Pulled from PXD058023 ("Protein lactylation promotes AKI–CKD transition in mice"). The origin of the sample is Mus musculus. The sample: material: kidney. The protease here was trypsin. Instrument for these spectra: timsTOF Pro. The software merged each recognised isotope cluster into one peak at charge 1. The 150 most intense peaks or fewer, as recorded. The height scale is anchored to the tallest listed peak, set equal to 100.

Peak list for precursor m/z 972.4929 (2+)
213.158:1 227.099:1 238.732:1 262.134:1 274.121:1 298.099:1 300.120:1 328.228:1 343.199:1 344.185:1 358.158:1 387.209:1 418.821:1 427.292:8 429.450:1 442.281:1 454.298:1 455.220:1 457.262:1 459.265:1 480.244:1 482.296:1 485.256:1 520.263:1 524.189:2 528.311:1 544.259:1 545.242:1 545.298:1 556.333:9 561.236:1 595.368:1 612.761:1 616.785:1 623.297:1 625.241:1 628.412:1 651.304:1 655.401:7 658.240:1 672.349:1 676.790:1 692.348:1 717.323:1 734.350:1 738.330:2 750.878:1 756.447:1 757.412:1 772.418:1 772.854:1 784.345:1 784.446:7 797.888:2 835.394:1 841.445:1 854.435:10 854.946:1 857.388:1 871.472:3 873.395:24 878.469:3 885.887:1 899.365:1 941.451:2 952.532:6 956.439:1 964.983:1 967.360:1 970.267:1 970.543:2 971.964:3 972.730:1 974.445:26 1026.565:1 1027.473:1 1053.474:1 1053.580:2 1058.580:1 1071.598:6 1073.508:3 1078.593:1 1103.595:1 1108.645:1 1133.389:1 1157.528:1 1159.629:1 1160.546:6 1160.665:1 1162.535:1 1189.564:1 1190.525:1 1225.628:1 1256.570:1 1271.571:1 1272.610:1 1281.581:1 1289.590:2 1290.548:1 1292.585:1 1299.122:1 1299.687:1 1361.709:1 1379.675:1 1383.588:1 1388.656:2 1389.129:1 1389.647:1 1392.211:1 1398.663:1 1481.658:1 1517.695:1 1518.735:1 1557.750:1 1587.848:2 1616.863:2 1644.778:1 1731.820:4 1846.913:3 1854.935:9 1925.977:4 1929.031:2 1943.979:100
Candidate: VLK[+86.0368]EVESVTPEHC[+57.0215]IFA
Conf.: 0.90
Modified residues: hydroxyisobutyrylation on K3 and carbamidomethylation on C13
Precursor error: +0.1 ppm
Bonds covered: 11 of 15
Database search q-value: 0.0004
From protein: Trifunctional enzyme subunit alpha, mitochondrial (Hadha, Q8BMS1)
Neutral mass: 1942.971 Da
Residues the ladder does not order: V1-L2, P10-C13
Fragment ions: 873.395: y7 | 974.445: y8 | 1073.508: y9 | 1160.546: y10 | 1289.590: y11 | 1388.656: y12 | 1517.695: y13 | 1731.820: y14 | 213.158: b2 | 427.292: b3 | 556.333: b4 | 655.401: b5 | 784.446: b6 | 871.472: b7 | 970.543: b8 | 1071.598: b9 | 797.888: b13++ | 854.435: b14++ | 1854.935: b15 | 956.439: y8-H2O | 1271.571: y11-H2O | 952.532: b8-H2O | 1053.580: b9-H2O | 756.447: a6 | 1943.979: prec | 274.121: int(C[+57.0215]I) | 298.099: int(HC[+57.0215]) | 358.158: int(EVE) | 457.262: int(LK[+86.0368]E) | 524.189: int(PEHC[+57.0215]) | 784.345: int(PEHC[+57.0215]IF) | 1389.647: y12 M+1